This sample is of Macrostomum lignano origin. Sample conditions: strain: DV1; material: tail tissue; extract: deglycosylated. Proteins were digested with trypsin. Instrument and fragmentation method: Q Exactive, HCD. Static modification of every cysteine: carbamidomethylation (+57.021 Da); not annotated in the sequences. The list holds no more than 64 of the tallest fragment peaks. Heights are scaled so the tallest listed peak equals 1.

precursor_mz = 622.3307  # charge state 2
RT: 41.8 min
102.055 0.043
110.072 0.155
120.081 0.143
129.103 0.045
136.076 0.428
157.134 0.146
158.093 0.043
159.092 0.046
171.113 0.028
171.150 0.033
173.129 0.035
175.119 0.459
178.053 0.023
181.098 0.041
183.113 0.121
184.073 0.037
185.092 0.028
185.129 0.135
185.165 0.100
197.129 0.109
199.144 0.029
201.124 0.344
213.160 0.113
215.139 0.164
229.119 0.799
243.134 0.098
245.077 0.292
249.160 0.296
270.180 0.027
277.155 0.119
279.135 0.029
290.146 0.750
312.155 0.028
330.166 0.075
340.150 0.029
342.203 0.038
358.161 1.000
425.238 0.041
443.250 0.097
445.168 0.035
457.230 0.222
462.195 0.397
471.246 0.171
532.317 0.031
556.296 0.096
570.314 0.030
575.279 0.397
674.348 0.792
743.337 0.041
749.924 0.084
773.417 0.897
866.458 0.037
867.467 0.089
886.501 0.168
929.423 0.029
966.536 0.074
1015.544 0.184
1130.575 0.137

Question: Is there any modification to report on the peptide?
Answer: No, there is none to report.

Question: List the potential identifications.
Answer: IDEIVVLGDDR
Chance of being right: 0.99

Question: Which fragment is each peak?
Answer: 102.055 Imm-E; 158.093 y1-17; 171.113 internal-LG; 171.150 internal-VV-28; 175.119 y1; 185.165 internal-IV-28; 199.144 internal-VV; 201.124 a2; 213.160 internal-IV; 215.139 internal-EI-28; 229.119 b2; 243.134 internal-EI; 245.077 internal-DE; 270.180 internal-VLG; 279.135 y5-18^2; 290.146 y2; 330.166 a3; 340.150 b3-18; 342.203 internal-EIV; 358.161 b3; 443.250 a4; 445.168 y4-17; 457.230 internal-DEIV; 462.195 y4; 471.246 b4; 570.314 b5; 575.279 y5; 674.348 y6; 773.417 y7; 886.501 y8; 1015.544 y9; 1130.575 y10

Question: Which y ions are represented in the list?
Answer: y1, y2, y4, y5, y6, y7, y8, y9 and y10.